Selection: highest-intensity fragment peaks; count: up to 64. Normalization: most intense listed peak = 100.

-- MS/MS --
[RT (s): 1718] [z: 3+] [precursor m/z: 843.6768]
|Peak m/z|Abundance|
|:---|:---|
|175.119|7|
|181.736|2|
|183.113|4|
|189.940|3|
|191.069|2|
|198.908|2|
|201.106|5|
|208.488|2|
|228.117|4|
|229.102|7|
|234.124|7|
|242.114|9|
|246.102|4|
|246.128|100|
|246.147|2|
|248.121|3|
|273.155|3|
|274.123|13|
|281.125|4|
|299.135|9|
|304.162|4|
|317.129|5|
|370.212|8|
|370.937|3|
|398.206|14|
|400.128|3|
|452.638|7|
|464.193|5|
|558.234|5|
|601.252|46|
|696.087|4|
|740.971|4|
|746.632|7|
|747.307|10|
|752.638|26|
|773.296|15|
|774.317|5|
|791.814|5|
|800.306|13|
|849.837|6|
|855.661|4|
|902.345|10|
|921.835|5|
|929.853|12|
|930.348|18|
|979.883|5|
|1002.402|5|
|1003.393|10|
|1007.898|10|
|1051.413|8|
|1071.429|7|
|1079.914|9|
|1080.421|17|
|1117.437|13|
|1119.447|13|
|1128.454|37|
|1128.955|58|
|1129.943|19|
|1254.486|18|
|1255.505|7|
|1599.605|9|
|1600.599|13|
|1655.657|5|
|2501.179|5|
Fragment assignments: a2 (246.128), y20(2+) isotope (1128.955), y4 (601.252), y20(2+) (1128.454), y20(3+) (752.638), y15(2+) isotope (930.348), y10 (1254.486), y19(2+) isotope (1080.421), y6 (773.296), int(PGSGV) (398.206), y9 (1117.437), y13 isotope (1600.599), y13(2+) (800.306), y20-H2O(2+) (1119.447), b2 (274.123), y15(2+) (929.853), y17(2+) (1007.898), y8 (1003.393), y7 (902.345), int(PGSG) (299.135), y19(2+) (1079.914), int(PGS) (242.114), y13 (1599.605), y18(2+) (1051.413), y1 (175.119), y19-NH3(2+) (1071.429), y14(2+) (849.837), int(PGSGVC(+57.02)) (558.234), int(GVC(+57.02)) (317.129), y3 (464.193), y2 (304.162)
Ranked matches:
1) C(+57.02)LPGSGVC(+57.02)VGC(+57.02)QHNTEGDHC(+57.02)ER (near certain)
Modifications: carbamidomethylation on C1, carbamidomethylation on C8, carbamidomethylation on C11 and carbamidomethylation on C20; Calculated monoisotopic mass: 2528.0049 Da; Precursor mass error: +1.4 ppm; Matched intensity: 76%; Bonds covered: 16 of 21; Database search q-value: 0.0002; Neutral mass: 2528.009 Da

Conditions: This one is from Sus scrofa domesticus. Protease used: trypsin. Acquisition: HCD on Q Exactive HF.